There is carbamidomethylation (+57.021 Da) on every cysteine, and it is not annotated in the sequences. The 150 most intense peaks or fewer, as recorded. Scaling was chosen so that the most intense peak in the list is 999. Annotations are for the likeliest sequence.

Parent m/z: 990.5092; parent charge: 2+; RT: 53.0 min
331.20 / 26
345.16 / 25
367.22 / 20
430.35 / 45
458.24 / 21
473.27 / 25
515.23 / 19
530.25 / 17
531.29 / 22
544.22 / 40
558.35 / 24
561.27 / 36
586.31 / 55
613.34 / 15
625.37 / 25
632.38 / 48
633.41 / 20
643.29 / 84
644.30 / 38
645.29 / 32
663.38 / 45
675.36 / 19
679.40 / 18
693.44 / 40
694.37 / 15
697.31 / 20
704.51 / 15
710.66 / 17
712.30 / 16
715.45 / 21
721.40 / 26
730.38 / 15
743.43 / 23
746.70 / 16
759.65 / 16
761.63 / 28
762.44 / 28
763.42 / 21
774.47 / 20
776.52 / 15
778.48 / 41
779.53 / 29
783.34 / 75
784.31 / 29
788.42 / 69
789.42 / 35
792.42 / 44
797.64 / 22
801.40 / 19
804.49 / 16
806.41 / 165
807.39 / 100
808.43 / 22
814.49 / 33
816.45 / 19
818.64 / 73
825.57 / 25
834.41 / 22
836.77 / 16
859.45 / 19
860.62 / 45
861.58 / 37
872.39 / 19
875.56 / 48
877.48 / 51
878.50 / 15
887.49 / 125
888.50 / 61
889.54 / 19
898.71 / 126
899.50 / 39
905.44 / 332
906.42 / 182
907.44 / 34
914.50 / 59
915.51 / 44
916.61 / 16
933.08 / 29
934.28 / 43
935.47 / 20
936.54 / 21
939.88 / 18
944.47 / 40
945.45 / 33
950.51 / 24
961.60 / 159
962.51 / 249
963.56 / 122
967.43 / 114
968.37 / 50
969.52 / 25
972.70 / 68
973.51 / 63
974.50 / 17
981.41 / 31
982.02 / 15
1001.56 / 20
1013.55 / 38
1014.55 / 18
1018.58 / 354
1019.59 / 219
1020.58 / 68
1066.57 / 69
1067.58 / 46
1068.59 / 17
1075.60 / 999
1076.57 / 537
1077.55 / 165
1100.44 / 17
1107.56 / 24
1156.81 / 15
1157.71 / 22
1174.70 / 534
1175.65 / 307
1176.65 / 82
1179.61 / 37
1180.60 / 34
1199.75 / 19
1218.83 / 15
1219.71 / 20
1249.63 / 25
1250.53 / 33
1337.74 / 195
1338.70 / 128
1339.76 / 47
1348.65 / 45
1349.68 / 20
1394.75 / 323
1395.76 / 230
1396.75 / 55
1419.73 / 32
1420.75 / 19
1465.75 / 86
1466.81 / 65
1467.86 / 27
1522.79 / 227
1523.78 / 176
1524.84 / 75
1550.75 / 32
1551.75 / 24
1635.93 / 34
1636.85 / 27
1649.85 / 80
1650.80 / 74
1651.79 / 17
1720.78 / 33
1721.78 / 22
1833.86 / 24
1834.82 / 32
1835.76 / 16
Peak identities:
m/z 1075.60: y11
m/z 1076.57: y11 isotope
m/z 1174.70: y12
m/z 1018.58: y10
m/z 905.44: b9
m/z 1394.75: y14
m/z 1175.65: y12 isotope
m/z 962.51: b10
m/z 1395.76: y14 isotope
m/z 1522.79: y16
m/z 1337.74: y13
m/z 906.42: b9 isotope
m/z 1523.78: y16 isotope
m/z 806.41: b8
m/z 961.60: y9
m/z 1338.70: y13 isotope
m/z 898.71: y18^2
m/z 887.49: b9-H2O
m/z 963.56: b10 isotope
m/z 807.39: b8 isotope
m/z 1465.75: y15
m/z 643.29: b7
m/z 1649.85: b17
m/z 1650.80: b17 isotope
m/z 788.42: b8-H2O
m/z 1466.81: y15 isotope
m/z 586.31: b6
m/z 877.48: a9
m/z 632.38: y6
m/z 1348.65: b14
m/z 778.48: a8
m/z 644.30: b7 isotope
m/z 1635.93: y17
m/z 1720.78: b18
m/z 1834.82: b19 isotope
m/z 1419.73: b15
m/z 1550.75: b16
m/z 1636.85: y17 isotope
m/z 331.20: y3
m/z 625.37: b7-H2O
m/z 345.16: b3
m/z 558.35: a6
m/z 1551.75: b16 isotope
m/z 1833.86: b19
m/z 1721.78: b18 isotope
m/z 1157.71: y12-NH3
m/z 763.42: y7
m/z 458.24: b4
m/z 633.41: y6 isotope
m/z 1349.68: b14 isotope
m/z 1420.75: b15 isotope
Hits:
* IACIGAGYVGGPTMAMVALK (99%)
Modifications: only the fixed ones; Chemical formula: C87H146N22O24S3; Theoretical neutral mass: 1979.0042 Da; Error: -0.2 ppm; Backbone bonds with an ion: 17 of 19; Precursor neutral mass: 1979.004 Da

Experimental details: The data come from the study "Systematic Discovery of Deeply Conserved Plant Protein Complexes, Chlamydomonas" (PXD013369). The sample derives from Chlamydomonas reinhardtii. The sample: run type: fraction series; material: whole cells; fraction: 50. The protein sample was treated with trypsin for digestion. Fragmentation was done with CID. Fragment m/z values are accurate only to about 0.5.